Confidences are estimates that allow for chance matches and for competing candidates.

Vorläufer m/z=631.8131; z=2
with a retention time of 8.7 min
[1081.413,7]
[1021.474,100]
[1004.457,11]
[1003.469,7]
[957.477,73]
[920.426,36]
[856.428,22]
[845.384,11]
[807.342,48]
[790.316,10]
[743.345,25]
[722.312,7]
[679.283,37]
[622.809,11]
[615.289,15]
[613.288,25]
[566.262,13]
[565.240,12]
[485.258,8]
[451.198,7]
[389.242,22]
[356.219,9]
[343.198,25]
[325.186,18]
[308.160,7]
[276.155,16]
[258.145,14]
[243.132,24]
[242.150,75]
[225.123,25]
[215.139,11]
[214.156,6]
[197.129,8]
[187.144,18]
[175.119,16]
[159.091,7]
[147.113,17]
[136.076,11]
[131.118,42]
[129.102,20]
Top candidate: LQTLQNNM(ox)ER (99%)
Modifications: oxidation on M8 | Monoisotopic mass: 1261.6085 Da | Error: +2.5 ppm | Share of listed intensity explained: 71% | Backbone bonds with an ion: 7 of 9 | Protein: Intersectin-1 (Itsn1, A0A2B4RI15) | Residues: 632-641 | Protein's organism: Stylophora pistillata | Observed mass: 1261.612 Da
Fragment ions: 175.119 is y1, 451.198 is y3, 565.240 is y4, 679.283 is y5, 807.342 is y6, 920.426 is y7, 1021.474 is y8, 242.150 is b2, 343.198 is b3, 615.289 is y5-CH4SO, 743.345 is y6-CH4SO, 790.316 is y6-NH3, 856.428 is y7-CH4SO, 957.477 is y8-CH4SO, 1003.469 is y8-H2O, 566.262 is y9-H2O 2+, 225.123 is b2-NH3, 325.186 is b3-H2O, 214.156 is a2, 622.809 is precursor-H2O 2+, 187.144 is internal TL-CO, 197.129 is internal TL-H2O, 215.139 is internal TL

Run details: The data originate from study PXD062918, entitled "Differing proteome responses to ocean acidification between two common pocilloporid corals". Origin (species): Stylophora pistillata. Experimental condition: material: whole body tissue; treatment: seawater pCO2 ~480 ppm (control); time: 62 days; medium: seawater at 28 C; method: Q Exactive HF, label-free. Proteins were proteolysed with trypsin. Method used for fragmentation: HCD.